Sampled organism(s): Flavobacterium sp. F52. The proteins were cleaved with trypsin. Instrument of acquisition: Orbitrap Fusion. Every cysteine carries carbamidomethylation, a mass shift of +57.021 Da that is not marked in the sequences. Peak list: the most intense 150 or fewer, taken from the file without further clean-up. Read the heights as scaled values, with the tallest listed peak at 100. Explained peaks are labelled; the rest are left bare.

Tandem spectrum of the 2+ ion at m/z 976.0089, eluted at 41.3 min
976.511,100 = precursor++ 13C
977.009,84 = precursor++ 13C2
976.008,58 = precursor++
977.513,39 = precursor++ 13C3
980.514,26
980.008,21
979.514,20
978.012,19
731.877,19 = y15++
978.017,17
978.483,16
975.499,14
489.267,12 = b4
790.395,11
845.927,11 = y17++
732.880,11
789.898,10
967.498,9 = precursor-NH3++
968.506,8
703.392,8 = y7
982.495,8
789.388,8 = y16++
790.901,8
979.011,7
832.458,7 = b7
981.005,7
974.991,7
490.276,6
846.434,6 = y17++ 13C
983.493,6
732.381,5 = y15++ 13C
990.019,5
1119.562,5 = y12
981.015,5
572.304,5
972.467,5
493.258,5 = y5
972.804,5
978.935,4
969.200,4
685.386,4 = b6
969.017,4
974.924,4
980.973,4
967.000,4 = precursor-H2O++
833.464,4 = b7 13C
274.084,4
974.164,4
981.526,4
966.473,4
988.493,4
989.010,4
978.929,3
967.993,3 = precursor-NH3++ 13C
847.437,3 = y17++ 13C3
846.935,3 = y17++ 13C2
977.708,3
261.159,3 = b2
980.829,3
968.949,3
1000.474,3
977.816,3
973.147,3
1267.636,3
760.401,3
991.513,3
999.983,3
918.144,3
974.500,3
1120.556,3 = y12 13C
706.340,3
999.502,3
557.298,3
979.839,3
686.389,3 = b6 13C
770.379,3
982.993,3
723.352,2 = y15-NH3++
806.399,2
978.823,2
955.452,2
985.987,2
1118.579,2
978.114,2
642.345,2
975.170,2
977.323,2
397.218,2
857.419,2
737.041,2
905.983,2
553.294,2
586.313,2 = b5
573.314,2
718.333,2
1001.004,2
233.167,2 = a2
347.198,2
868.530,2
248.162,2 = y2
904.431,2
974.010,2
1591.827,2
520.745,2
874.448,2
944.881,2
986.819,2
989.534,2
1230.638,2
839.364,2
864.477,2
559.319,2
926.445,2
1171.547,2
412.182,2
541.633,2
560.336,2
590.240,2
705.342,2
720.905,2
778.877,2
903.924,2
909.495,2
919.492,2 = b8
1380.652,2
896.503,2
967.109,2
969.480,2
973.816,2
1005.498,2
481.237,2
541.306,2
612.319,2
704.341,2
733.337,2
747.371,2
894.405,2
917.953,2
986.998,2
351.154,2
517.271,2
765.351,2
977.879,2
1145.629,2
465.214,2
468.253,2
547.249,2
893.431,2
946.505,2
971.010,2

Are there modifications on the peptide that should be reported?
Nope.

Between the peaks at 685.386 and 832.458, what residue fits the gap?
Observed 147.072, residue mass 147.068, matched to phenylalanine (F).

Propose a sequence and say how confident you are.
* FLIDPVFSGNASPISGTTK 99%

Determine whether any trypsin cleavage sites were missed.
No, none.

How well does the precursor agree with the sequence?
The calculated value is m/z 976.0122, and the resulting error is -3.4 ppm.

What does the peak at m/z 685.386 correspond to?
m/z 685.386 is identified as b6, representing the first 6 residues (FLIDPV), charge 1+.

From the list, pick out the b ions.
b2, b4, b5, b6, b7 and b8.